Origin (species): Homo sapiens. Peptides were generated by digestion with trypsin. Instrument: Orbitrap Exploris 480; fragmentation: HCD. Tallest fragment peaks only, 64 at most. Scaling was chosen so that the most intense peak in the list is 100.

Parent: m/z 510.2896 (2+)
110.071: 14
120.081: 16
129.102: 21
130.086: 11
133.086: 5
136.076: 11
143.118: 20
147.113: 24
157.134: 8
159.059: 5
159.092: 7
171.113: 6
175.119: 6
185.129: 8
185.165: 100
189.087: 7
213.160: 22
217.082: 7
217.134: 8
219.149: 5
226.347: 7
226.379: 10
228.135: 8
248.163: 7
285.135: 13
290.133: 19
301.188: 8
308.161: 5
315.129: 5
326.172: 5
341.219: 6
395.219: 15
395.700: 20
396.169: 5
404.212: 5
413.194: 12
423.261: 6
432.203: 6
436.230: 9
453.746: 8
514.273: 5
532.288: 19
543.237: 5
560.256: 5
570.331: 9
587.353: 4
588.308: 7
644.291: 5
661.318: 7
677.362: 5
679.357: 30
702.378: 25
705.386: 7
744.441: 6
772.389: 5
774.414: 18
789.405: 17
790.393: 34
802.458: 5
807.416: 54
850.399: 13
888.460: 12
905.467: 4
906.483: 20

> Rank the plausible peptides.
  LVQFHFTK, probability 0.99

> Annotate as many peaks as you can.
147.113 -> y1 | 248.163 -> y2 | 532.288 -> y4 | 679.357 -> y5 | 807.416 -> y6 | 404.212 -> y6²⁺ | 906.483 -> y7 | 453.746 -> y7²⁺ | 213.160 -> b2 | 341.219 -> b3 | 129.102 -> y1-H2O | 130.086 -> y1-NH3 | 514.273 -> y4-H2O | 789.405 -> y6-H2O | 790.393 -> y6-NH3 | 395.700 -> y6-NH3²⁺ | 185.165 -> a2 | 228.135 -> int. VQ | 285.135 -> int. FH | 413.194 -> int. QFH | 432.203 -> int. FHF | 110.071 -> imm. H | 120.081 -> imm. F